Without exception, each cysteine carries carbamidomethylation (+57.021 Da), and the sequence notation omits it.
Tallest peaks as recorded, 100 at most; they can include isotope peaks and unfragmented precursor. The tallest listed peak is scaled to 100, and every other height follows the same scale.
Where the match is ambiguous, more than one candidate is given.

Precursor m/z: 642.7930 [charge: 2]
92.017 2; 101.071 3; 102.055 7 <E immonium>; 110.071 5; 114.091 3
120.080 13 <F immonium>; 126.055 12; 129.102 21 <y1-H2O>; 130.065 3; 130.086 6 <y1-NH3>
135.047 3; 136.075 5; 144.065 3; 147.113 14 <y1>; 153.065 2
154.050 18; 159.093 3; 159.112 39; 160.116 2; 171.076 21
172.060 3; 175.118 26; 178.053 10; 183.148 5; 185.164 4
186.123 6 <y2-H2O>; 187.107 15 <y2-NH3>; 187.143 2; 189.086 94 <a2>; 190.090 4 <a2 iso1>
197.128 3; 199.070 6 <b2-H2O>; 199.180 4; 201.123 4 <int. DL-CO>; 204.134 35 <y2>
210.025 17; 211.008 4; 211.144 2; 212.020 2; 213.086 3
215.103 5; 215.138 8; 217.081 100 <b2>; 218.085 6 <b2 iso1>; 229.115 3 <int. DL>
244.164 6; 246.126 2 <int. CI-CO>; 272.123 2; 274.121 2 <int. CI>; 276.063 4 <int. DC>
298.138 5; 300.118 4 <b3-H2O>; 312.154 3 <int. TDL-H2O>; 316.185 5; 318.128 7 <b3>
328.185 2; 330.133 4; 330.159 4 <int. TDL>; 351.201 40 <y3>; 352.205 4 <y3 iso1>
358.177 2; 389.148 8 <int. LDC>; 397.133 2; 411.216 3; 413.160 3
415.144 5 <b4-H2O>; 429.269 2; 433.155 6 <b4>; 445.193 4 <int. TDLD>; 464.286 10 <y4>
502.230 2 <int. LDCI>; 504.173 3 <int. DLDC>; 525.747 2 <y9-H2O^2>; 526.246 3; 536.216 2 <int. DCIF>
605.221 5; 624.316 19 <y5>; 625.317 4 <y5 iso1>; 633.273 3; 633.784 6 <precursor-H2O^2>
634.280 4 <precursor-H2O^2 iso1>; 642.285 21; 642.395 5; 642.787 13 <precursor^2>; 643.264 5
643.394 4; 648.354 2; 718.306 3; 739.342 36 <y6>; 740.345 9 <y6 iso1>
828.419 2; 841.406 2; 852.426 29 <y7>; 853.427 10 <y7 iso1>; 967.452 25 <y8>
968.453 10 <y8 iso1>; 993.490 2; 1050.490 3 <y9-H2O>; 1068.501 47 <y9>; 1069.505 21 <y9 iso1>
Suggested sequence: SETDLDCIFGK
Confidence: confident, 99%
Precursor error: +0.8 ppm
Share of listed intensity explained: 68%
Species: Mus musculus
Observed mass: 1283.571 Da

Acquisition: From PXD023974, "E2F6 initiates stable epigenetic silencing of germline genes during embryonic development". Sample from Mus musculus. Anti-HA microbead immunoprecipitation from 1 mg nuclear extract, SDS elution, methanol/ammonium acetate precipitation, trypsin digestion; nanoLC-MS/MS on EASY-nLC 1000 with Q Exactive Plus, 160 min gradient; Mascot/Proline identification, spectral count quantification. The sample: strain: E14TG2a embryonic stem cells; material: nuclear extract; genotype: control (no tagged E2F6); treatment: anti-HA immunoprecipitation. What were the spectra measured on? Q Exactive Plus.